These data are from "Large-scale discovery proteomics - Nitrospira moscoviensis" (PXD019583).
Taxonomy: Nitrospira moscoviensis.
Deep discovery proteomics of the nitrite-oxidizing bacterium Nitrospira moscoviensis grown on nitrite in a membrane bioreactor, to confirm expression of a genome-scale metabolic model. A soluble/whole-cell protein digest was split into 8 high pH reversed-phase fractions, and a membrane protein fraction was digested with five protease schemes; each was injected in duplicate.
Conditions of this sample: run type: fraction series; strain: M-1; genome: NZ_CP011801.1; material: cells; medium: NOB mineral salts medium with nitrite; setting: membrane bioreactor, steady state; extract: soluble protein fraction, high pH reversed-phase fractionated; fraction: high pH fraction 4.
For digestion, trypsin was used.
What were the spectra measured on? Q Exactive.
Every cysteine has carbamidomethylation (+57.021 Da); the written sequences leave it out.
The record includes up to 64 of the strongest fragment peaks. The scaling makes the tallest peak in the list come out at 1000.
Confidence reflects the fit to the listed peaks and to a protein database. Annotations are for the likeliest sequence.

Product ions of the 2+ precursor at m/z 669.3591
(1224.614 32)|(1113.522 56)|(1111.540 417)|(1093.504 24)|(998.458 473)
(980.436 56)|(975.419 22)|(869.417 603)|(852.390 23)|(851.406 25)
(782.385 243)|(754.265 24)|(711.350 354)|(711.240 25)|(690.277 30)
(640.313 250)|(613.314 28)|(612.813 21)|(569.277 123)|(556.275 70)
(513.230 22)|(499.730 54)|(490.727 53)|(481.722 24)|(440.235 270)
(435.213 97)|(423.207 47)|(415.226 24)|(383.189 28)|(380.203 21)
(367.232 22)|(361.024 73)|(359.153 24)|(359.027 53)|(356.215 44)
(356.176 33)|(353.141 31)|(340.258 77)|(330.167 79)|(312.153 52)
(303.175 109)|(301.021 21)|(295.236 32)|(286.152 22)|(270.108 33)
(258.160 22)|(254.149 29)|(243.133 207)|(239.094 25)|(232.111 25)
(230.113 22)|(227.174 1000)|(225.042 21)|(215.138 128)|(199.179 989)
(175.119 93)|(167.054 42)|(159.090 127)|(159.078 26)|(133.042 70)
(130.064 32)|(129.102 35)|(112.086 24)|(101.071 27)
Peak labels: Imm-R-NH3 (112.086) | y1 (175.119) | a2 (199.179) | internal LE-CO (215.138) | b2 (227.174) | internal SAA (230.113) | internal LE (243.133) | y3-NH3 (286.152) | y3 (303.175) | internal LES-H2O (312.153) | internal LES (330.167) | b3 (340.258) | y7(2+) (356.176) | internal LLE (356.215) | internal ESAA (359.153) | y4-NH3 (423.207) | y9(2+) (435.213) | y4 (440.235) | y10-H2O(2+) (490.727) | y10(2+) (499.730) | y11(2+) (556.275) | y5 (569.277) | y12(2+) (612.813) | y12(2+) iso1 (613.314) | y6 (640.313) | y7 (711.350) | y8 (782.385) | y9-H2O (851.406) | y9-NH3 (852.390) | y9 (869.417) | y10-H2O (980.436) | y10 (998.458) | y11 (1111.540) | y12 (1224.614)
Proposed peptide: ILLESAAAEHGAR
Match probability: 99%
PTMs: none | Molecular formula: C57H96N18O19 | Precursor mass error: -4.7 ppm | Matched intensity: 85% | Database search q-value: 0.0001 | Taxon: Nitrospira moscoviensis | Residues whose order the peaks leave open: G11-A12